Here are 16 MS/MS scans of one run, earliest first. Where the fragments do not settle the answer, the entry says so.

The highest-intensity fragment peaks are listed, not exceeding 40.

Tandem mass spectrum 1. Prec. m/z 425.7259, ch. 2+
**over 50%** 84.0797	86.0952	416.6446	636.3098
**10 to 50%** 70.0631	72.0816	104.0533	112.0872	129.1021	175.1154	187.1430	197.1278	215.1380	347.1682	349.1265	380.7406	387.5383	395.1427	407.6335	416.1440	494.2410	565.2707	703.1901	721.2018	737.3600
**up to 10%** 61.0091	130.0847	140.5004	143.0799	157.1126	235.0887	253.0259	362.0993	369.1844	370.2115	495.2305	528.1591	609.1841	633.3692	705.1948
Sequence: ITAAFGDR (near certain)
Organism: Haloferax mediterranei
Fragment matches:
y3 +GDR 347.1682
y4 +F 494.2410
y5 +A 565.2707
y6 +A 636.3098
y7 +T 737.3600
y7²⁺ 369.1844
b2 +IT 215.1380
b2-H2O 197.1278
a2 187.1430
Imm-L/I 86.0952
Imm-R-NH3 112.0872

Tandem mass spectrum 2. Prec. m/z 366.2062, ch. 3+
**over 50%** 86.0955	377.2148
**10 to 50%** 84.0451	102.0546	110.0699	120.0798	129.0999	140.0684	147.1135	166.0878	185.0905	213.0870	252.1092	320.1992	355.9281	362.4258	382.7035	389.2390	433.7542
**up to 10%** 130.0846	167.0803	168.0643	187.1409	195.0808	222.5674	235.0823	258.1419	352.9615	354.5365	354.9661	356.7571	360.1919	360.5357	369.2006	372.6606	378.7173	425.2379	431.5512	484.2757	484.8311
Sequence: ETINHLLEK (near certain)
Organism: Haloferax mediterranei
Fragment matches:
y1 +K 147.1135
y3 +LE 389.2390
y5²⁺ +HL 320.1992
y6²⁺ +N 377.2148
y7²⁺ +I 433.7542
y8²⁺ +T 484.2757
y1-NH3 130.0846
y2-H2O 258.1419
y7-NH3²⁺ 425.2379
b2-H2O 213.0870
a1 102.0546
precursor-NH3³⁺ 360.5357
internal NH 252.1092
Imm-E-H2O 84.0451
Imm-L/I 86.0955
Imm-H 110.0699

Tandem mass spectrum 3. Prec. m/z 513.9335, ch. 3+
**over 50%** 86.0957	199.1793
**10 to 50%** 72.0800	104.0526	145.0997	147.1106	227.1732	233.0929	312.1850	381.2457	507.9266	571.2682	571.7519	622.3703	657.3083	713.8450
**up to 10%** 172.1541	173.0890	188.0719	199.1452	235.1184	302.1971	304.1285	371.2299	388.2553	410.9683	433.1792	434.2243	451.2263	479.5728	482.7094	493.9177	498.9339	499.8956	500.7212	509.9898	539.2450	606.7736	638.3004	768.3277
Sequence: ILTAMESGDPHQLK (very likely)
Fragment matches:
y1 +K 147.1106
y3 +QL 388.2553
y5 +PH 622.3703
y10²⁺ 571.2682
y12²⁺ +TA 657.3083
y13²⁺ +L 713.8450
b2 +IL 227.1732
y3-NH3 371.2299
b4-H2O 381.2457
a2 199.1793
precursor-H2O³⁺ 507.9266
internal PH 235.1184
internal TAM 304.1285
Imm-L/I 86.0957
Imm-M 104.0526

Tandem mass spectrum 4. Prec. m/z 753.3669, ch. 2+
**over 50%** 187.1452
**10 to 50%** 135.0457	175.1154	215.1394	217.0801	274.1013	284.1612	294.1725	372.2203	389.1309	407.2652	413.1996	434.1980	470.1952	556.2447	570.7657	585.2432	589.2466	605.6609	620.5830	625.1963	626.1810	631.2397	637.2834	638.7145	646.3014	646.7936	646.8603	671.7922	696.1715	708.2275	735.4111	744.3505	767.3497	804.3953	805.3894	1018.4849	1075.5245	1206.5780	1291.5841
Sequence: TISEGDVTYDLHR (very likely)
Organism: Haloferax mediterranei
Fragment matches:
y6 804.3953
y8 +DV 1018.4849
y9 +G 1075.5245
y11 +SE 1291.5841
y11²⁺ 646.3014
b2 +TI 215.1394
y11-H2O²⁺ 637.2834
b3-H2O 284.1612
b4-H2O 413.1996
b6-H2O 585.2432
a2 187.1452
precursor-H2O²⁺ 744.3505
internal SEG 274.1013
internal SEGD 389.1309

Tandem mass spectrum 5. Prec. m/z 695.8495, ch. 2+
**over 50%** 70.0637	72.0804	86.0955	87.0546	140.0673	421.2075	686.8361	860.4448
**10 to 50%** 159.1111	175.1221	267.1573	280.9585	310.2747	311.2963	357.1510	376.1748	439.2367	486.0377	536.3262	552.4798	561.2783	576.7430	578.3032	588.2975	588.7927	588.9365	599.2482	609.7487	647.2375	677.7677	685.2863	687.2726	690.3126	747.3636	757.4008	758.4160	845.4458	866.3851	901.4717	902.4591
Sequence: DSGGTILTADEVGR (toss-up)
Fragment matches:
y1 +R 175.1221
y7 747.3636
y8 +L 860.4448
precursor-H2O²⁺ 686.8361
Imm-V 72.0804
Imm-L/I 86.0955

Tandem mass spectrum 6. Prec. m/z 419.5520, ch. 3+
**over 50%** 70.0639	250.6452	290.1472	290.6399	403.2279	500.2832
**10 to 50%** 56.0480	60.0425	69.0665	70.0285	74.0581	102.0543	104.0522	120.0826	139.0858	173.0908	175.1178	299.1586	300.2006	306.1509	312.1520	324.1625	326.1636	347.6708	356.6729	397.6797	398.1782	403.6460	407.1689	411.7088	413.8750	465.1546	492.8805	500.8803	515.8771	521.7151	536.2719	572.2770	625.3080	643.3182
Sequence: SVHFTANPLDR (near certain)
Organism: Haloferax mediterranei
Fragment matches:
y1 +R 175.1178
y2 +D 290.1472
y3 +L 403.2279
y4 +P 500.2832
y4²⁺ 250.6452
b3 +SVH 324.1625
b5 +FT 572.2770
b6 +A 643.3182
y5-NH3²⁺ 299.1586
b3-H2O 306.1509
b6-H2O 625.3080
precursor-NH3³⁺ 413.8750
internal TA 173.0908
Imm-P 70.0639
Imm-F 120.0826

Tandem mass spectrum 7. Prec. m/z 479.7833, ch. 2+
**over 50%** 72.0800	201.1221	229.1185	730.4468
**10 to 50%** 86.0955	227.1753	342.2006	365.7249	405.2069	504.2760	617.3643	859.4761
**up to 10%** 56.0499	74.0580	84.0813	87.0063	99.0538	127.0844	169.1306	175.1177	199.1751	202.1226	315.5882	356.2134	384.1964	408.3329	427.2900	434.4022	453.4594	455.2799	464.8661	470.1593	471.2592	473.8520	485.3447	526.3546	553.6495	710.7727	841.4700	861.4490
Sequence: VELLVTER (very likely)
Fragment matches:
y1 +R 175.1177
y3 +TE 405.2069
y4 +V 504.2760
y5 +L 617.3643
y6 +L 730.4468
y6²⁺ 365.7249
y7 +E 859.4761
b2 +VE 229.1185
b3 +L 342.2006
b4 +L 455.2799
y7-H2O 841.4700
a2 201.1221
a4 427.2900
internal LL 227.1753
internal ELL 356.2134
Imm-V 72.0800
Imm-L/I 86.0955

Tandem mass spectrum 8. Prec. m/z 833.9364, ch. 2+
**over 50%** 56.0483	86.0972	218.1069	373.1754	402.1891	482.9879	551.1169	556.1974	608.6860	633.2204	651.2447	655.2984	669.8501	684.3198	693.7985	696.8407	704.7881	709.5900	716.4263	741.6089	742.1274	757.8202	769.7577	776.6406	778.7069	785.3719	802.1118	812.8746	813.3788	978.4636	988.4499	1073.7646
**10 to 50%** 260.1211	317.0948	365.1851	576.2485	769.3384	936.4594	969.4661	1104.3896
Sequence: [+42.0106]-SAQHDIDAATVEVIR (toss-up)
Fragment matches:
y6 716.4263
y12²⁺ 669.8501
Imm-L/I 86.0972

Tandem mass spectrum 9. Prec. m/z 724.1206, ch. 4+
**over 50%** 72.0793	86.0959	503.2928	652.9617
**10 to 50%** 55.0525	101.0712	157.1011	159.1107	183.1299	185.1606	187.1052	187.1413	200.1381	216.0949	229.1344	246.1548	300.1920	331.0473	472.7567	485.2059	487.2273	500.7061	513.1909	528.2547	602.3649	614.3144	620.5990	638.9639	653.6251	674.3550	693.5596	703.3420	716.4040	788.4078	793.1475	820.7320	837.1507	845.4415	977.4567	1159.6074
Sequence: SVIEGQTDFTIQVQSTGASVENVGSLAR (very likely)
Organism: Haloferax mediterranei
Fragment matches:
y2 +AR 246.1548
y5 +GSL 503.2928
y6 +V 602.3649
y7 +N 716.4040
y8 +E 845.4415
y9²⁺ +V 472.7567
y12 +GAS 1159.6074
y14²⁺ +ST 674.3550
b2 +SV 187.1052
b3 +I 300.1920
b6 +EGQ 614.3144
b9 +TDF 977.4567
a2 159.1107
Imm-V 72.0793
Imm-L/I 86.0959
Imm-Q 101.0712

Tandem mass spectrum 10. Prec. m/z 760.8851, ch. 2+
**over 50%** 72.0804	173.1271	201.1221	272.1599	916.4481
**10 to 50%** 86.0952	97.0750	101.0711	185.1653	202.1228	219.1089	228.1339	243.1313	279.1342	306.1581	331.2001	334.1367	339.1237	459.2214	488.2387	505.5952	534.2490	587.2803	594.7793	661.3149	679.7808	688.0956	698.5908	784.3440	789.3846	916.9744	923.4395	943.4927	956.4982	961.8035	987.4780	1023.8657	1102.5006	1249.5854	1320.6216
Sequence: TVAFDAPDWLETR (very likely)
Organism: Haloferax mediterranei
Fragment matches:
y7 916.4481
y8 +A 987.4780
y9 +D 1102.5006
y10 +F 1249.5854
y11 +A 1320.6216
b2 +TV 201.1221
b3 +A 272.1599
b5 +FD 534.2490
b6-H2O 587.2803
a2 173.1271
internal LE 243.1313
internal AFD 334.1367
Imm-V 72.0804
Imm-L/I 86.0952

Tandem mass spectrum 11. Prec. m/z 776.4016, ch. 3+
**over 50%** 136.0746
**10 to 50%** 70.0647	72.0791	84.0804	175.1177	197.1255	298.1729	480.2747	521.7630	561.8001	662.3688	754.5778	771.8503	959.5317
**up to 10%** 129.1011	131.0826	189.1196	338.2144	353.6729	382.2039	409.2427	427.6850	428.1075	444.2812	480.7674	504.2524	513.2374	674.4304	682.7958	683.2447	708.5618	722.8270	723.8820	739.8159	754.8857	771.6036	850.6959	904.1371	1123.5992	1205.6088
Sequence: QLIAETAVESYYPVTPYAGVR (very likely)
Organism: Haloferax mediterranei
Fragment matches:
y1 +R 175.1177
y6 662.3688
y7²⁺ +T 382.2039
y9 +PV 959.5317
y9²⁺ 480.2747
y10²⁺ +Y 561.8001
b11 1205.6088
b4-NH3 409.2427
Imm-P 70.0647
Imm-V 72.0791
Imm-Y 136.0746

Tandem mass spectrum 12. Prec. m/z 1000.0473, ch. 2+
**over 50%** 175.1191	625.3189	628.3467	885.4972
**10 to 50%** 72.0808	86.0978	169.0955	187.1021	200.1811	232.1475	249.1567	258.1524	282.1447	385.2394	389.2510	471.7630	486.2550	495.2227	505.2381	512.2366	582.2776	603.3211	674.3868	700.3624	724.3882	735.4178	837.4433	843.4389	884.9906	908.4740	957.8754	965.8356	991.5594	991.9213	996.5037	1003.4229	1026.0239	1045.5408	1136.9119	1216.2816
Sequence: ETPTTIVVLHAYEGVLTR (very likely)
Organism: Haloferax mediterranei
Fragment matches:
y1 +R 175.1191
y3 +LT 389.2510
y6 +EGV 674.3868
y7 +Y 837.4433
y8 +A 908.4740
y9 +H 1045.5408
y13²⁺ 735.4178
y16²⁺ +PTT 884.9906
y2-H2O 258.1524
b5-H2O 512.2366
b6-H2O 625.3189
b7-H2O 724.3882
Imm-V 72.0808
Imm-L/I 86.0978
y16²⁺ iso1 885.4972

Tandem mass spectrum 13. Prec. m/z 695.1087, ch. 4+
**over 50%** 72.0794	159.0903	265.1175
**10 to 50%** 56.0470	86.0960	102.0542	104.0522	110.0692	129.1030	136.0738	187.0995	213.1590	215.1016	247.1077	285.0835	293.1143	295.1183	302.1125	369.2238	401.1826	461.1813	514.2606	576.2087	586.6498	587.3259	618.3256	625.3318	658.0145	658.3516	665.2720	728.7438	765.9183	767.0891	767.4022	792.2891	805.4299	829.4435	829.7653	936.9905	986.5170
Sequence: EYWDVLVDAGVKPGVVNMPTTHPPR (very likely)
Organism: Haloferax mediterranei
Fragment matches:
y3 +PPR 369.2238
y7 805.4299
y14²⁺ 765.9183
y17³⁺ +AGV 586.6498
y18²⁺ +D 936.9905
y19²⁺ +V 986.5170
y19³⁺ 658.0145
y21³⁺ +VL 728.7438
y22³⁺ +D 767.0891
b2 +EY 293.1143
b3-H2O 461.1813
b4-H2O 576.2087
a1 102.0542
a2 265.1175
internal VL 213.1590
internal DV 215.1016
internal WD 302.1125
internal WDV 401.1826
Imm-V 72.0794
Imm-L/I 86.0960
Imm-M 104.0522
Imm-H 110.0692
Imm-Y 136.0738
Imm-W 159.0903
y19³⁺ iso1 658.3516

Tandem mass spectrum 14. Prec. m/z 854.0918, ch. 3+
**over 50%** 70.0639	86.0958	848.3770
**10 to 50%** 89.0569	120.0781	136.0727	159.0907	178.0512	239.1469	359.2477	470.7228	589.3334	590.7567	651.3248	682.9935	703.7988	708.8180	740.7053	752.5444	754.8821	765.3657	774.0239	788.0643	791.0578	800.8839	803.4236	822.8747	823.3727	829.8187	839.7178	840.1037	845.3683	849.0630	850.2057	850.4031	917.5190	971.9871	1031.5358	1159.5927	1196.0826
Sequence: IGANFDPSHLYWQDIDVTEAIR (very likely)
Organism: Haloferax mediterranei
Fragment matches:
y5 589.3334
y7 +DV 803.4236
y9 +DI 1031.5358
y10 +Q 1159.5927
y12²⁺ +YW 754.8821
y16²⁺ 971.9871
b13²⁺ 765.3657
b14²⁺ +D 822.8747
Imm-P 70.0639
Imm-L/I 86.0958
Imm-F 120.0781
Imm-W 159.0907
b14²⁺ iso1 823.3727

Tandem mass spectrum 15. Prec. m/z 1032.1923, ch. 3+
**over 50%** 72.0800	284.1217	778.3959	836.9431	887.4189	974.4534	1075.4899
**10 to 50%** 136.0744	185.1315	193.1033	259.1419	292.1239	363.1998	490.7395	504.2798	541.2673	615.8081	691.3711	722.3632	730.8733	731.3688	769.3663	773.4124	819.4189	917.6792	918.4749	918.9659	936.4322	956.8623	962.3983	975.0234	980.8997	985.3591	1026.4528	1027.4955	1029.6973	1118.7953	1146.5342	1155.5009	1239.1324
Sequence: LVSGFVDTPATAAETLVYLATSPDAADVSGR (toss-up)
Fragment matches:
y9 887.4189
y10 +S 974.4534
y11 +T 1075.4899
y12 +A 1146.5342
b5 504.2798
b8 +VDT 819.4189
internal PDA 284.1217
Imm-V 72.0800
Imm-Y 136.0744

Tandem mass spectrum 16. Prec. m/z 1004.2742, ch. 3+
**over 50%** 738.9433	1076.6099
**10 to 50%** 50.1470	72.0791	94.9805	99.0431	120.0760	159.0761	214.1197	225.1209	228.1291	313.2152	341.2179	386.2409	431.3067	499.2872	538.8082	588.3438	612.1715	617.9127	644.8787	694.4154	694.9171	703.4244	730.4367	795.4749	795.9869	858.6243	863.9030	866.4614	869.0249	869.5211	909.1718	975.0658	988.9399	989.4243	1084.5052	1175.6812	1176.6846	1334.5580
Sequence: ALGVGTGVINPILTVALFVVPIGSGLLTYR (toss-up)
Fragment matches:
y10 1076.6099
y10²⁺ 538.8082
y11 +V 1175.6812
y11²⁺ 588.3438
b4 341.2179
b6 +GT 499.2872
internal GVG 214.1197
Imm-V 72.0791
y11 iso1 1176.6846

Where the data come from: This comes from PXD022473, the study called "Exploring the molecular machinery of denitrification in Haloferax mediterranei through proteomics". The sample derives from Haloferax mediterranei ATCC 33500. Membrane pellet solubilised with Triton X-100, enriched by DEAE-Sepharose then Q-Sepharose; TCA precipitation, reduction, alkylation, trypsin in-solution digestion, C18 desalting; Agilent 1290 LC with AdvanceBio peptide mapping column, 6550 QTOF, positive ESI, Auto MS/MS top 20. Experimental condition: strain: R-4 (ATCC 33500); material: membrane fraction (detergent micelles); genotype: wild type; treatment: anaerobic with 50 mM nitrate (denitrifying); time: 6 days anaerobic incubation; medium: 20% salt water with 0.5% yeast extract; extract: Triton X-100 solubilised membrane proteins; method: reversed-phase peptide LC, positive ESI QTOF, Auto MS/MS. Proteins were subjected to digestion with trypsin. How were the ions fragmented? By CID.